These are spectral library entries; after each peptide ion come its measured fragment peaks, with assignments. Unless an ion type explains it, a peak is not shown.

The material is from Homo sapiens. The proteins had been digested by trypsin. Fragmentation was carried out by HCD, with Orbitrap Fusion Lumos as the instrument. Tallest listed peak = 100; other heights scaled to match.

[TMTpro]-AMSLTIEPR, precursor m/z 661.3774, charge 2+
<pre>
1) [175.119,12%] = y1
2) [255.145,18%] = y2-NH3
3) [272.172,100%] = y2
4) [305.214,8%] = whole tag
5) [376.252,9%] = b1
6) [507.293,5%] = b2
7) [594.324,9%] = b3
8) [707.409,11%] = b4
9) [790.446,9%] = b5-H2O
10) [808.456,19%] = b5
11) [815.462,5%] = y7
12) [903.528,7%] = b6-H2O
13) [921.541,7%] = b6
14) [946.502,9%] = y8
15) [1050.582,30%] = b7
</pre>
Chance of being right: 99%

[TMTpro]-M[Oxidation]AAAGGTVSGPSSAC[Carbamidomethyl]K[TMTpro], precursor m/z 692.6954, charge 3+
<pre>
1) [157.097,9%] = int. PS-CO
2) [167.082,4%] = int. PS-H2O
3) [185.092,7%] = int. PS
4) [224.103,6%] = int. SGP-H2O
5) [242.114,8%] = int. SGP
6) [297.666,17%] = y2-NH3++
7) [305.215,5%] = whole tag
8) [306.179,11%] = y2++
9) [333.185,14%] = y3-NH3++
10) [451.320,46%] = y1
11) [452.250,9%] = b1
12) [477.256,38%] = y6++
13) [505.767,12%] = y7++
14) [523.287,16%] = b2
15) [530.326,7%] = b3-CH4SO
16) [594.324,36%] = b3
17) [601.363,8%] = b4-CH4SO
18) [611.351,100%] = y2
19) [665.362,39%] = b4
20) [682.388,53%] = y3
21) [715.406,6%] = b6-CH4SO
22) [722.383,16%] = b5
23) [769.420,44%] = y4
24) [779.404,24%] = b6
25) [816.454,13%] = b7-CH4SO
26) [852.457,4%] = a7
27) [856.452,23%] = y5
28) [862.441,43%] = b7-H2O
29) [880.452,50%] = b7
30) [915.522,10%] = b8-CH4SO
31) [935.493,6%] = y6-H2O
32) [951.525,5%] = a8
33) [953.504,43%] = y6
34) [961.509,12%] = b8-H2O
35) [979.520,28%] = b8
36) [1002.553,12%] = b9-CH4SO
37) [1010.526,26%] = y7
38) [1048.541,6%] = b9-H2O
39) [1059.575,8%] = b10-CH4SO
40) [1066.551,26%] = b9
41) [1079.546,5%] = y8-H2O
42) [1097.557,37%] = y8
43) [1105.562,11%] = b10-H2O
44) [1123.573,24%] = b10
</pre>
Chance of being right: 99%

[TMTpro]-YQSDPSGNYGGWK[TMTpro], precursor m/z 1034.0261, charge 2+
<pre>
1) [305.214,30%] = whole tag
2) [440.283,13%] = a1
3) [451.321,55%] = y1
4) [468.278,45%] = b1
5) [568.343,10%] = a2
6) [596.338,35%] = b2
7) [637.401,12%] = y2
8) [694.420,17%] = y3
9) [751.443,27%] = y4
10) [798.395,100%] = b4
11) [914.504,13%] = y5
12) [1085.572,11%] = y7
13) [1153.550,18%] = b8
14) [1251.646,12%] = y9-H2O
15) [1269.656,62%] = y9
</pre>
Chance of being right: 99%